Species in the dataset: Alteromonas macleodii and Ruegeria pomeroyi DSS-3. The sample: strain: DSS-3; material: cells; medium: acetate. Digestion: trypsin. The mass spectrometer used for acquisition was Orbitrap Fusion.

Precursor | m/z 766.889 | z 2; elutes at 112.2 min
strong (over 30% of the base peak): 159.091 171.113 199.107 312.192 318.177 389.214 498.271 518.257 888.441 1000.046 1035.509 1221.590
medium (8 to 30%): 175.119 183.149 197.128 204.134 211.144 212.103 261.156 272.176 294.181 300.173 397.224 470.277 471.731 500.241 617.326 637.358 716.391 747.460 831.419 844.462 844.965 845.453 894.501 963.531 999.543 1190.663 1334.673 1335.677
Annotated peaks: [(159.091, "imm W"), (171.113, "a2+"), (183.149, "internal PL-CO"), (199.107, "b2+"), (204.134, "y2+"), (211.144, "internal PL"), (261.156, "y3+"), (272.176, "internal LW-CO"), (294.181, "b3-H2O+"), (300.173, "internal LW"), (312.192, "b3+"), (318.177, "y4+"), (389.214, "y5+"), (397.224, "internal PLW"), (470.277, "a4+"), (498.271, "b4+"), (500.241, "y6-H2O+"), (518.257, "y6+"), (617.326, "y7+"), (716.391, "y8+"), (831.419, "y9+"), (888.441, "y10+"), (1035.509, "y11+"), (1221.590, "y12+"), (1334.673, "y13+"), (1335.677, "y13+ isotope")]
Best candidate: TPLWFGDVVEAGGGK (prob. 0.99)
Modifications: none
Explained intensity: 81%
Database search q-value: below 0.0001
Protein match: Branched-chain amino acid ABC transporter, periplasmic branched-chain amino acid binding protein (SPO1830, Q5LSD8)
Order not shown by the fragments: T1-P2, G14-K15